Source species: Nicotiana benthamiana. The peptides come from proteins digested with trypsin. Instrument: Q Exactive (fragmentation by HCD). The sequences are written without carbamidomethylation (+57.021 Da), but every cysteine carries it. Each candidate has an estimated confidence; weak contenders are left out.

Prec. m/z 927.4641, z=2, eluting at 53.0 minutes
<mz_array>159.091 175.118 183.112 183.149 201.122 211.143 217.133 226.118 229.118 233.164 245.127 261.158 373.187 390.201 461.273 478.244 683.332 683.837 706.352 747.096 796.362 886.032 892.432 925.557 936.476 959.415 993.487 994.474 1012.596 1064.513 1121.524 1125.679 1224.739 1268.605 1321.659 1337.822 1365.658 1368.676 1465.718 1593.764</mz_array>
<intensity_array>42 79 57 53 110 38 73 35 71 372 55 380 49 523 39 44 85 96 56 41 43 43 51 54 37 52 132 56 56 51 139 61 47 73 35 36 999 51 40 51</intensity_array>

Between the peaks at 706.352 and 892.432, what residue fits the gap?
The spacing of 186.080 matches tryptophan (W), whose residue mass is 186.079.

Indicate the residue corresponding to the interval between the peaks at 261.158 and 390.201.
The gap equals 129.043 and corresponds to glutamate (E), which has a residue mass of 129.043.

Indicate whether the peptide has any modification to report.
None.

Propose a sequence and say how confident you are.
#1 FIEVPFGATWVEATMR [very strong, 99%]

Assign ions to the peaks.
- 159.091: W immonium
- 175.118: y(1)
- 201.122: internal EV-CO
- 217.133: internal PF-CO
- 229.118: internal EV
- 233.164: a(2)
- 245.127: internal PF
- 261.158: b(2)
- 373.187: internal PFGA
- 390.201: b(3)
- 478.244: y(4)
- 683.332: y(12)++
- 683.837: y(12)++ isotope
- 706.352: y(6)
- 892.432: y(7)
- 993.487: y(8)
- 1064.513: y(9)
- 1121.524: y(10)
- 1268.605: y(11)
- 1365.658: y(12)
- 1593.764: y(14)
Apparently also in the isolation window: STQEAIVLSPWVALAIR (2+), giving y(8) 925.557, y(9) 1012.596, y(10) 1125.679, y(11) 1224.739, y(12) 1337.822